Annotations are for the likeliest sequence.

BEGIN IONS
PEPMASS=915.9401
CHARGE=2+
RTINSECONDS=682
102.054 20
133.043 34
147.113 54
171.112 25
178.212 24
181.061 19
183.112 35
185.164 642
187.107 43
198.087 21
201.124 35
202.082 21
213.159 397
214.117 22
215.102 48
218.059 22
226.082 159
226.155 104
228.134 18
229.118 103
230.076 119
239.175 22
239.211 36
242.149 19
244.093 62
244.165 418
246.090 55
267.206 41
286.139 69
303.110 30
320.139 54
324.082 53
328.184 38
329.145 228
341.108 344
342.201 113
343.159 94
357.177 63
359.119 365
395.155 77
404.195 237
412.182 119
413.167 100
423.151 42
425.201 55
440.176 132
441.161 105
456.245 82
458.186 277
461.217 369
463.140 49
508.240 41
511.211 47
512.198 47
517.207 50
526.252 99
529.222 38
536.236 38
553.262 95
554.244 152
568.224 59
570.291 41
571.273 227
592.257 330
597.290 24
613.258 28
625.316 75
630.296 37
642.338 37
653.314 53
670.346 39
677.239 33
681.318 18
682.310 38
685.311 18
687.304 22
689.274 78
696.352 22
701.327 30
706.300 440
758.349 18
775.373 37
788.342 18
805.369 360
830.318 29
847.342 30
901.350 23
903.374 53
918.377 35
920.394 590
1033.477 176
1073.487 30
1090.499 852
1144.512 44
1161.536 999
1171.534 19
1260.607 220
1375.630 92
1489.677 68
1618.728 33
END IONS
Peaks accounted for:
mz,ion
147.113,y1+
244.165,y2+
404.195,y3+
461.217,y4+
592.257,y5+
706.300,y6+
805.369,y7+
920.394,y8+
1033.477,y9+
1090.499,y10+
1161.536,y11+
1260.607,y12+
1375.630,y13+
1489.677,y14+
1618.728,y15+
213.159,b2+
342.201,b3+
456.245,b4+
571.273,b5+
226.155,y2-H2O+
689.274,y6-NH3+
788.342,y7-NH3+
903.374,y8-NH3+
508.240,y9-H2O++
1144.512,y11-NH3+
553.262,b5-H2O+
554.244,b5-NH3+
653.314,b6-NH3+
185.164,a2+
171.112,internal VA
187.107,internal DV-CO
201.124,internal VE-CO
202.082,internal ND-CO
214.117,internal VN
215.102,internal DV
218.059,internal GC(cam)
226.082,internal EN-H2O
228.134,internal VAG
229.118,internal VE
230.076,internal ND
242.149,internal AGI
244.093,internal EN
246.090,internal NM
286.139,internal DVA
303.110,internal NMG
328.184,internal IDV
329.145,internal NDV
341.108,internal END-H2O
343.159,internal VEN
357.177,internal AGID
359.119,internal END
458.186,internal VEND
463.140,internal NMGC(cam)
102.054,imm(E)
133.043,imm(C(cam))
Possible sequences: {"LVENDVAGIDVNMGC(cam)PK": "near certain"}
PTMs: carbamidomethylation on C15 | Theoretical neutral mass: 1829.8652 Da | Share of listed intensity explained: 83%

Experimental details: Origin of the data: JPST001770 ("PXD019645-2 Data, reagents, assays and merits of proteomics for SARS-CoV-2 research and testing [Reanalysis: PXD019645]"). Peptides were generated by digestion with trypsin. The instrument in this experiment was Orbitrap Fusion Lumos.